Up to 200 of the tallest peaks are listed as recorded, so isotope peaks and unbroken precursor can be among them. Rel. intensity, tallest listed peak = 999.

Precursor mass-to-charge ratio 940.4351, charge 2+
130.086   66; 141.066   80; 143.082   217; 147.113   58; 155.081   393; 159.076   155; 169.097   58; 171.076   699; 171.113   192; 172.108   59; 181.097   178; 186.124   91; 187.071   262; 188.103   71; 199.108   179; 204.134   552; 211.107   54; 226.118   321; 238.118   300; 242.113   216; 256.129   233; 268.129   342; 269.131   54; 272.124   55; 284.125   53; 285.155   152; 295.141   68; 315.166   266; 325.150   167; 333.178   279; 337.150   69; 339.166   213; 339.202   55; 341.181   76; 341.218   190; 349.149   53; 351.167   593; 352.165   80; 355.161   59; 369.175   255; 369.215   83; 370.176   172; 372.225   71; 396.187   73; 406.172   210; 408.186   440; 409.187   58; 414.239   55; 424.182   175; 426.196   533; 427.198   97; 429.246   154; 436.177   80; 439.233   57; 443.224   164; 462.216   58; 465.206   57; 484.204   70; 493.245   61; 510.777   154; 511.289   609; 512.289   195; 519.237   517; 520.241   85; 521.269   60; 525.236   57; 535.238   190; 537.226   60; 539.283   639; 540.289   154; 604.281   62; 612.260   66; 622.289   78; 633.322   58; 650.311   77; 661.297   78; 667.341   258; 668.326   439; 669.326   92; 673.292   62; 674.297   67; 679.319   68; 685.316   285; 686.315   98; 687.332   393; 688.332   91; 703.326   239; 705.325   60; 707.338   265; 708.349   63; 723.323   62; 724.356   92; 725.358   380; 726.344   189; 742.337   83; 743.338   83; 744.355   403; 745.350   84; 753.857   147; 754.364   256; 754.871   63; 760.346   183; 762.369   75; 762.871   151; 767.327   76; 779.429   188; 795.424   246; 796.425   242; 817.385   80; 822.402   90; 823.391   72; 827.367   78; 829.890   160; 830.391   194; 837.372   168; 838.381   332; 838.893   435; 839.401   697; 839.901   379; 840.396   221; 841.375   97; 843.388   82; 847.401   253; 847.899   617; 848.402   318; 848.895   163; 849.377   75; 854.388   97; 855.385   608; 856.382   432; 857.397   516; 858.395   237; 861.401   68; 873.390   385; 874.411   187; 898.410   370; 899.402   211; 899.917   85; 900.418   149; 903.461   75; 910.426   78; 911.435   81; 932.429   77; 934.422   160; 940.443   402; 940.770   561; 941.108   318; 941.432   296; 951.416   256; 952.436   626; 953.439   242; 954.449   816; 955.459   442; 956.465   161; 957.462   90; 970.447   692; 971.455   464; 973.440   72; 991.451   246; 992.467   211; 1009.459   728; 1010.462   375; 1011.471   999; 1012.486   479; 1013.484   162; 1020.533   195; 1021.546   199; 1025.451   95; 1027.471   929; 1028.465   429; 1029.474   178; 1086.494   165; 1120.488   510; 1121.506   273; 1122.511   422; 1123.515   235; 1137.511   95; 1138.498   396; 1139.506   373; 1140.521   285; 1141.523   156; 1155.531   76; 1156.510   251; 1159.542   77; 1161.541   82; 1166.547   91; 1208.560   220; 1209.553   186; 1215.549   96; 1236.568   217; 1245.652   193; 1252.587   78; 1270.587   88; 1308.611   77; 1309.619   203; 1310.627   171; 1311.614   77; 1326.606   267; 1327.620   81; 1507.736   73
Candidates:
* GEP[+15.9949]GP[+15.9949]VGVQGPP[+15.9949]GP[+15.9949]AGEEGK - low
* GEP[+15.9949]GP[+15.9949]VGVQGP[+15.9949]P[+15.9949]GPAGEEGK - very low
Measured neutral mass: 1878.856 Da
Matched peaks (first sequence):
| m/z | ion |
|---|---|
| 130.086 | y1-17 |
| 147.113 | y1 |
| 159.076 | a2 |
| 186.124 | y2-18 |
| 187.071 | b2 |
| 204.134 | y2 |
| 242.113 | internal GP[+15.9949]A |
| 268.129 | internal GPP[+15.9949] |
| 269.131 | internal GPP[+15.9949] iso1 |
| 272.124 | a3 |
| 284.125 | internal P[+15.9949]GP[+15.9949] |
| 285.155 | internal GVQ |
| 315.166 | y3-18 |
| 325.150 | internal GPP[+15.9949]G |
| 333.178 | y3 |
| 355.161 | internal P[+15.9949]GP[+15.9949]A |
| 369.215 | internal P[+15.9949]VGV |
| 396.187 | internal QGPP[+15.9949] |
| 462.216 | y4 |
| 519.237 | y5 |
| 520.241 | y5 iso1 |
| 539.283 | internal P[+15.9949]GP[+15.9949]VGV |
| 540.289 | internal P[+15.9949]GP[+15.9949]VGV iso1 |
| 685.316 | y7-18 |
| 686.315 | y7-18 iso1 |
| 703.326 | y7 |
| 707.338 | b8-18 |
| 742.337 | y8-18 |
| 753.857 | y16-17^2 |
| 754.364 | y16-17^2 iso1 |
| 754.871 | y16-17^2 iso2 |
| 760.346 | y8 |
| 762.369 | y16^2 |
| 838.893 | y18-17^2 |
| 839.401 | y18-17^2 iso1 |
| 839.901 | y18-17^2 iso2 |
| 840.396 | y18-17^2 iso3 |
| 847.401 | y18^2 |
| 855.385 | y9-18 |
| 856.382 | y9-18 iso1 |
| 873.390 | y9 |
| 910.426 | b10 |
| 911.435 | b10 iso1 |
| 940.443 | p^2 |
| 952.436 | y10-18 |
| 953.439 | y10-18 iso1 |
| 970.447 | y10 |
| 971.455 | y10 iso1 |
| 1009.459 | y11-18 |
| 1010.462 | y11-18 iso1 |
| 1027.471 | y11 |
| 1137.511 | y12-18 |
| 1138.498 | y12-17 |
| 1139.506 | y12-17 iso1 |
| 1155.531 | y12 |
| 1159.542 | b13-18 |
| 1311.614 | y14 |

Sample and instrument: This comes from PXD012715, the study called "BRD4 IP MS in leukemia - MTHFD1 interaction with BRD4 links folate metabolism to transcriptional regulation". Derived from Homo sapiens. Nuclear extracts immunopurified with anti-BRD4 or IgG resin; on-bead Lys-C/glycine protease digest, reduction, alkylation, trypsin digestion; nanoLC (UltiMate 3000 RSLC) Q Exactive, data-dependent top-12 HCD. Recorded for this sample: material: nuclear extract of leukemia cells; treatment: IgG control pull-down; extract: BRD4 immunopurification, on-bead digest. Digested with trypsin. Note that the data were acquired on Q Exactive with HCD fragmentation.